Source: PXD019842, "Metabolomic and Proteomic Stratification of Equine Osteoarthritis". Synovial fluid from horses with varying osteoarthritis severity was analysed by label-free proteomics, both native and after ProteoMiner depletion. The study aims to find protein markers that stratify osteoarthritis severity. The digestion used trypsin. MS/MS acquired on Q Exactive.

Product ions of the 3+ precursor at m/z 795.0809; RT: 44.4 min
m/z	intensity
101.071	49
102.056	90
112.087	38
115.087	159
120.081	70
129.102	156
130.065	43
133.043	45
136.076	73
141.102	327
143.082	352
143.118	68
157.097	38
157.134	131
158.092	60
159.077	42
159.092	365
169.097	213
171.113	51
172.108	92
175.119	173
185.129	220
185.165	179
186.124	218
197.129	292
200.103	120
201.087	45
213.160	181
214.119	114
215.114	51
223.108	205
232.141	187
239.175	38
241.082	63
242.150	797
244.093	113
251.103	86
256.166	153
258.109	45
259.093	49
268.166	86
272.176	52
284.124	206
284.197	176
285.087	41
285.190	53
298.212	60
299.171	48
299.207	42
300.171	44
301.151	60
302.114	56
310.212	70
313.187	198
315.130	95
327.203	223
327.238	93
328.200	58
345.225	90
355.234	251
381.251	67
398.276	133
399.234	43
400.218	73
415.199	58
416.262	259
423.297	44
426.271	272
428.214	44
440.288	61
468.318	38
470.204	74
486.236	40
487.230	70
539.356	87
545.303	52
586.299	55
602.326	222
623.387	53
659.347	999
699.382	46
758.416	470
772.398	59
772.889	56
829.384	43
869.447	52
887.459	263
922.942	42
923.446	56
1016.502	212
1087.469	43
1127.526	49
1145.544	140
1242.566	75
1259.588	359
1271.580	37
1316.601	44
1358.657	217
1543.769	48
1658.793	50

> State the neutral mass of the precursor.
2382.221 Da, found by subtracting 1.00728 from the m/z and multiplying the difference by 3.

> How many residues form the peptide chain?
Peptide length = 22 residues.

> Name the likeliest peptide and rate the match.
AAVLALWDK[Carbamidomethyl]VNEEEVGGEALGR
Confidence: fairly confident
Other candidates: none in contention

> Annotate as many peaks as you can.
* 659.347 = y7
* 242.150 = b3
* 758.416 = y8
* 159.092 = immonium W
* 1259.588 = y12
* 143.082 = b2
* 426.271 = b5
* 887.459 = y9
* 416.262 = y4
* 355.234 = b4
* 602.326 = y6
* 185.129 = int(LA)
* 186.124 = int(VN-CO)
* 1358.657 = y13
* 1016.502 = y10
* 232.141 = y2
* 213.160 = int(VL)
* 185.165 = int(VL-CO)
* 284.197 = int(AVL)
* 175.119 = y1
* 115.087 = a2
* 129.102 = int(VG-CO)
* 1145.544 = y11
* 398.276 = a5
* 157.134 = int(LA-CO)
* 214.119 = int(VN)
* 244.093 = int(NE)
* 315.130 = int(GGEA)
* 327.238 = a4
* 345.225 = y3
* 102.056 = immonium E
* 539.356 = b6
* 1242.566 = y12-NH3
* 400.218 = int(DK[Carbamidomethyl]V)
* 487.230 = int(WDK[Carbamidomethyl])
* 143.118 = int(AV-CO)
* 241.082 = int(EE-H2O)
* 158.092 = y1-NH3
* 298.212 = int(LAL)
* 301.151 = int(DK[Carbamidomethyl])
* 415.199 = int(LWD)
* 328.200 = y3-NH3
* 302.114 = int(WD)
* 923.446 = y16^2 isotope
* 586.299 = int(WDK[Carbamidomethyl]V)
* 285.190 = int(K[Carbamidomethyl]V)
* 545.303 = y5
* 869.447 = y9-H2O
* 272.176 = int(LW-CO)
* 215.114 = y2-NH3
* 171.113 = int(AV)
* 1658.793 = y15
* 1127.526 = y11-H2O
* 259.093 = int(EE)
* 1543.769 = y14
* 258.109 = int(GEA)
* 201.087 = int(EA)
* 300.171 = int(LW)
* 399.234 = y4-NH3
* 922.942 = y16^2
* 486.236 = int(ALWD)
* 112.087 = immonium R-NH3
* 157.097 = int(VG)

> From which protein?
Hemoglobin subunit beta (HBB, P02062), residues 9 to 30.